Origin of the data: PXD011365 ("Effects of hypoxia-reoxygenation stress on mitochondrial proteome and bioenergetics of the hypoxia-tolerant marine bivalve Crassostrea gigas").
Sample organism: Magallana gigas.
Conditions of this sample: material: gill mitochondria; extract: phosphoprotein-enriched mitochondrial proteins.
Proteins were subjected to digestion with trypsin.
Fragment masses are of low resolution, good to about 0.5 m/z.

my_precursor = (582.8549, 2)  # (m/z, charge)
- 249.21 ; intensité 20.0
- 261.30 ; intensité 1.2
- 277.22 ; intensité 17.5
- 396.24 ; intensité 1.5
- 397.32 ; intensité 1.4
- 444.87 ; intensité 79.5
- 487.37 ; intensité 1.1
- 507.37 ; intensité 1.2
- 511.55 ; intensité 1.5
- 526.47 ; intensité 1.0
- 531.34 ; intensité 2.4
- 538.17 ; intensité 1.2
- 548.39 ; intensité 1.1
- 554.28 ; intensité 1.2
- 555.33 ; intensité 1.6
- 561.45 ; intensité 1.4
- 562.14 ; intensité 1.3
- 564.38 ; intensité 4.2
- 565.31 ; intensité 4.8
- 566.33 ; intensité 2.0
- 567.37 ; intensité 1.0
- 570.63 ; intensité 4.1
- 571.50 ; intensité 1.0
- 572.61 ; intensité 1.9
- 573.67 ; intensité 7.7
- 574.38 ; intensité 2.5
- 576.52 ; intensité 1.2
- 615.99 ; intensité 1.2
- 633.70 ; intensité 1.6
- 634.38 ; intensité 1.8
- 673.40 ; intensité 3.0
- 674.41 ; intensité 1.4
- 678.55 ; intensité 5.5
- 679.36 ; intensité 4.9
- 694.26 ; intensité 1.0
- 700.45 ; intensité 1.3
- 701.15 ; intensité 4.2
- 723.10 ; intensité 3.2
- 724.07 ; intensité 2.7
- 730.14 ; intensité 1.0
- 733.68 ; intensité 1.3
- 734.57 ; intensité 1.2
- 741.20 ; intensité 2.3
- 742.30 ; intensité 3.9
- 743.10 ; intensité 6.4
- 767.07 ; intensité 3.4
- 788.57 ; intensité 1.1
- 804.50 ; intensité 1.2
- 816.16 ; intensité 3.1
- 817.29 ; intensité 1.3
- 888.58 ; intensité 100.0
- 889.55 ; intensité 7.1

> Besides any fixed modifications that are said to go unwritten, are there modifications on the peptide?
No modification to report.

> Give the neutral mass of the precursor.
1163.695 Da; that is (m/z − 1.00728) times 2.

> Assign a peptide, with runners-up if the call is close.
YIPLFGLLTK
Certainty: 99%

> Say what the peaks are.
  249.21 a_2
  277.22 b_2
  444.87 y_8(2+)
  531.34 y_5
  673.40 b_6-H2O
  674.41 b_6-H2O isotope
  678.55 y_6
  888.58 y_8